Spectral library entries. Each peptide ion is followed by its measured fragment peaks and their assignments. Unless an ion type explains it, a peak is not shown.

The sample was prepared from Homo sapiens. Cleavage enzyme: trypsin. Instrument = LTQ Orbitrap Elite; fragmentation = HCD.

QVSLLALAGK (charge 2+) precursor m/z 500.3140
129.103 213 y1-H2O
200.139 911 a2
204.133 591 y2
275.171 661 y3
385.245 282 SLLA internal
388.255 223 y4
459.290 536 y5
491.305 722 precursor-H2O 2+
572.378 967 y6
594.359 627 b6-H2O
685.467 297 y7
772.504 999 y8
Estimated confidence: 99%

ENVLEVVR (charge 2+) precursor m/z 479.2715
158.092 32 y1-NH3
175.119 268 y1
185.165 42 VL-CO internal
213.158 43 VL internal
215.138 33 LE-CO internal
216.097 72 a2
226.082 289 b2-H2O
243.133 53 LE internal
244.093 326 b2
257.161 76 y2-NH3
274.187 132 y2
325.149 122 b3-H2O
342.200 39 VLE internal
343.159 44 b3
373.256 307 y3
484.286 84 y4-H2O
502.297 897 y4
615.381 999 y5
714.449 404 y6
Estimated confidence: 99%

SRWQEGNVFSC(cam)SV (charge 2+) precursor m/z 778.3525
120.081 839 imm. F
133.043 367 imm. C(cam)
159.092 328 imm. W
172.072 61 GN internal
187.107 149 y2-H2O
205.119 300 y2
220.075 200 SC(cam)-CO internal
227.115 107 b2-NH3
230.060 68 SC(cam)-H2O internal
235.108 89 FS internal
244.139 95 b2
248.070 546 SC(cam) internal
335.102 129 SC(cam)S internal
347.141 88 y3-H2O
365.148 303 y3
421.182 77 b7-NH3 2+
429.695 110 b7 2+
452.185 61 y4
479.231 330 b8 2+
544.251 63 b9-NH3 2+
558.276 228 b4
596.281 68 b10 2+
599.251 70 y5
687.321 230 b5
744.343 64 b6
841.360 82 b7-NH3
858.381 630 b7
929.457 749 a8
940.424 123 b8-NH3
957.456 999 b8
1076.528 413 a9
1087.503 68 b9-NH3
1104.519 659 b9
1163.555 242 a10
1173.536 189 b10-H2O
1191.553 336 b10
1351.595 135 b11
Estimated confidence: 99%

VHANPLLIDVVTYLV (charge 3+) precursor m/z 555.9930
136.076 999 imm. Y
187.108 263 DV-CO internal
215.103 190 DV internal
229.117 80 ID internal
231.169 226 y2
237.132 72 b2
265.119 104 TY internal
308.169 110 b3
316.677 104 b6 2+
373.219 141 b7 2+
422.214 677 b4
429.760 132 b8 2+
487.273 215 b9 2+
519.265 231 b5
632.349 459 b6
745.432 614 b7
858.518 154 b8
973.547 499 b9
1072.609 229 b10
1254.712 96 b12-H2O
1255.704 106 b12-NH3
Estimated confidence: 99%

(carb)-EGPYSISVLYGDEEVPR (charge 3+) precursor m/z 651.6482
127.086 107 GP-CO internal
136.075 999 imm. Y
145.061 258 a1
155.081 58 GP internal
173.055 405 b1
175.118 58 y1
221.093 65 YG internal
255.143 126 y2-NH3
272.170 340 y2
330.141 75 PYS-H2O internal
348.152 71 PYS internal
371.239 210 y3
405.174 59 GPYS internal
490.189 72 b4
559.208 95 b5-H2O
577.223 77 b5
611.308 76 y5-H2O
629.327 346 y5
672.295 95 b6-H2O
744.349 216 y6
801.372 967 y7
964.437 729 y8
1077.513 254 y9
Estimated confidence: 90%

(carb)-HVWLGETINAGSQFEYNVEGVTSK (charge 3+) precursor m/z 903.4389
120.081 999 imm. F
129.102 577 y1-H2O
130.086 255 y1-NH3
136.075 404 imm. Y
147.112 513 y1
153.077 320 a1
158.092 137 NA-CO internal
159.091 183 y3-H2O 2+
181.071 548 b1
186.087 212 NA internal
216.098 187 SQ internal
234.145 349 y2
249.124 139 FE-CO internal
277.118 147 FE internal
280.142 902 b2
335.192 887 y3
466.221 582 b3
491.282 703 y5
579.299 617 b4
582.788 160 b10 2+
602.309 240 y6-H2O
620.326 839 y6
636.321 139 b5
719.388 339 y7
765.365 619 b6
833.425 545 y8
848.401 804 b7-H2O
866.407 406 b7
961.482 424 b8-H2O
979.492 214 b8
995.470 243 b17 2+
996.492 859 y9
1093.528 254 b9
1125.536 671 y10
1272.613 669 y11
1544.743 286 y14
Estimated confidence: 90%